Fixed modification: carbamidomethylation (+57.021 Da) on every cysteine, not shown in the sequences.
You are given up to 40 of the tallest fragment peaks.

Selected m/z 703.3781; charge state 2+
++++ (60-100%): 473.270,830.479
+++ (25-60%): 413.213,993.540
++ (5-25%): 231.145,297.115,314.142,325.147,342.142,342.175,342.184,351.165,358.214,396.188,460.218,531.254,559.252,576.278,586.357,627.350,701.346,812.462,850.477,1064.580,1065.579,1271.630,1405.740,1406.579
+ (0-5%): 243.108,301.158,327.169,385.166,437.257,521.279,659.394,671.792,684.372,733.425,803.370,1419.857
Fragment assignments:
  243.11 int(NQ)
  325.15 b3-NH3
  327.17 int(PATG)
  342.18 b3
  358.21 int(PFL)
  396.19 b4-NH3
  413.21 b4
  460.22 int(QAYP)
  473.27 y5
  521.28 int(YPFL)
  559.25 b5-NH3
  576.28 b5
  586.36 y6
  627.35 int(PFLPAT)
  733.43 y7
  803.37 b7-NH3
  812.46 y8-H2O
  830.48 y8
  993.54 y9
  1064.58 y10
  1065.58 y10 13C
  1405.74 precursor
Top candidate: VNQAYPFLPATGK
ID confidence: secure
Other candidates: nothing close
Molecular formula: C66H100N16O18
Theoretical neutral mass: 1404.7402 Da
Error: +1.1 ppm
Explained intensity: 77%
Bond coverage: 6 of 12
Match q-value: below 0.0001
Protein's organism: Schizosaccharomyces pombe
Order taken from the database: V1-Q3, P9-K13

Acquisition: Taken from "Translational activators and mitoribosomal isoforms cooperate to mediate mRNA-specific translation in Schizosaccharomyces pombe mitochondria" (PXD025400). Sample species: Schizosaccharomyces pombe 927. The sample: material: mitochondria; extract: anti-cMyc immunoprecipitate. Protein cleavage by trypsin. Recorded on timsTOF Pro.